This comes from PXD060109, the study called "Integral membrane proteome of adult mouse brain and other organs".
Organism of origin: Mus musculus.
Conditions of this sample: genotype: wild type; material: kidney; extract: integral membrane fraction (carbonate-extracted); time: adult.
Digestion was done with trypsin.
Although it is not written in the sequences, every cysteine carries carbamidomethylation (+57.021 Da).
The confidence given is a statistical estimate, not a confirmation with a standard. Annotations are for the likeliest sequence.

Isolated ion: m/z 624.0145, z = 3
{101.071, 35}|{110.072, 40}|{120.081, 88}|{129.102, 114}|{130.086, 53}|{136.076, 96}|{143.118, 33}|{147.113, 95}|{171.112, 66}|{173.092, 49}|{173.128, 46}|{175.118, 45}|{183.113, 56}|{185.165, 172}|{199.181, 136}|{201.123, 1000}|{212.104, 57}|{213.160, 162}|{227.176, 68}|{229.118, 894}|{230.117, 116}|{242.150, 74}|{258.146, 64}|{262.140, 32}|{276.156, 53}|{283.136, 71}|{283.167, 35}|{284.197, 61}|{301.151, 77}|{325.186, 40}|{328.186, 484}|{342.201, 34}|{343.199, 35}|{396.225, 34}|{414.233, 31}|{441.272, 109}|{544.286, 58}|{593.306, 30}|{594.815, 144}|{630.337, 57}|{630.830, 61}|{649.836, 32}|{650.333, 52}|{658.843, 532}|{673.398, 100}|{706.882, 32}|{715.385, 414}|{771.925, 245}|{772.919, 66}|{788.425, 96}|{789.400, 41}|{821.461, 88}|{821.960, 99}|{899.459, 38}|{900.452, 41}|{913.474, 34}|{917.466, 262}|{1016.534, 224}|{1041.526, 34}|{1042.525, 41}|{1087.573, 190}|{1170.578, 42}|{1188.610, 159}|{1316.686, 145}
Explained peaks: 101.07 [imm(Q)], 129.10 [y1-H2O], 130.09 [y1-NH3], 143.12 [internal LG-CO], 147.11 [y1], 171.11 [internal LG], 173.09 [internal AT], 185.17 [internal LV-CO], 199.18 [internal LL-CO], 201.12 [a2], 213.16 [internal LV], 227.18 [internal LL], 229.12 [b2], 242.15 [internal LQ], 258.15 [y2-H2O], 276.16 [y2], 284.20 [internal LLG], 301.15 [internal GATA], 328.19 [b3], 343.20 [internal LGAT], 441.27 [b4], 544.29 [y9^2], 594.82 [y10^2], 630.34 [y11^2], 649.84 [y12-H2O^2], 650.33 [y12-NH3^2], 658.84 [y12^2], 673.40 [y5], 715.39 [y13^2], 771.93 [y14^2], 788.43 [y6], 821.46 [y15^2], 821.96 [y15^2 13C], 899.46 [y7-H2O], 917.47 [y7], 1016.53 [y8], 1087.57 [y9], 1188.61 [y10], 1316.69 [y12]
Best match: DLVLLGATAVEDRLQEK, very high
Theoretical neutral mass: 1869.0207 Da; Mass error: +0.5 ppm; Bond coverage: 13 of 16; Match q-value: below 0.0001; Precursor neutral mass: 1869.022 Da; Stretches of unproven order: D1-L2, R13-Q15